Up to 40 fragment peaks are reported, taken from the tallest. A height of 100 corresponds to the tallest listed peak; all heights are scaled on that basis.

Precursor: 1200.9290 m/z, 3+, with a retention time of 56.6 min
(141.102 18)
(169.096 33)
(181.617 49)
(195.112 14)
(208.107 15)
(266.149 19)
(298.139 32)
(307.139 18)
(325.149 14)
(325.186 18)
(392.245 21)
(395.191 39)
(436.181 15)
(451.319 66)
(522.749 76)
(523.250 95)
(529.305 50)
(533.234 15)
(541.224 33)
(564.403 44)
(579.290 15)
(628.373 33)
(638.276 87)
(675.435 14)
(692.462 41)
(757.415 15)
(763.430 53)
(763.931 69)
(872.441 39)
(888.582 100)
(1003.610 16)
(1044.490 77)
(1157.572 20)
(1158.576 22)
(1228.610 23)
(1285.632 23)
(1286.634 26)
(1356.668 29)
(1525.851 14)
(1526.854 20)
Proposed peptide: (tmtpro)-SHVEDGDIAGAPASS(ph)PEAPPAEQDPVQLK(tmtpro)
Match confidence: moderate, 75%
Lower-ranked matches: (tmtpro)-SHVEDGDIAGAPAS(ph)SPEAPPAEQDPVQLK(tmtpro) [very low, 20%]
Protein: Ribosome-binding protein 1 (RRBP1, Q9P2E9); Protein positions: 1263-1291; Measured neutral mass: 3599.765 Da
Fragment assignments (best match):
- 141.102: int(AP-CO)
- 169.096: int(AP)
- 195.112: int(PP)
- 266.149: int(APP)
- 298.139: int(PEA)
- 325.186: int(PVQ)
- 392.245: b1
- 395.191: int(PEAP)
- 451.319: y1
- 522.749: b7++
- 523.250: int(PPAEQ)
- 529.305: b2
- 541.224: int(PAEQD)
- 564.403: y2
- 579.290: b8++
- 628.373: b3
- 638.276: int(PPAEQD)
- 675.435: y3-NH3
- 692.462: y3
- 757.415: b4
- 763.430: y11++
- 763.931: y11++ isotope
- 872.441: b5
- 888.582: y5
- 1003.610: y6
- 1044.490: b7
- 1157.572: b8
- 1158.576: y19++
- 1228.610: b9
- 1285.632: b10
- 1286.634: b10 isotope
- 1356.668: b11
- 1525.851: y11
- 1526.854: y11 isotope

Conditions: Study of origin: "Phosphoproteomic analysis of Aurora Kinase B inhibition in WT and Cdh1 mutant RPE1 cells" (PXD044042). The biological source of the sample is Homo sapiens. Recorded for this sample: strain: RPE1; material: cells; tmt mix: wild type and Cdh1 mutant, barasertib and untreated. Digestion enzyme: trypsin. For these measurements the instrument was Orbitrap Eclipse and fragmentation was done by HCD.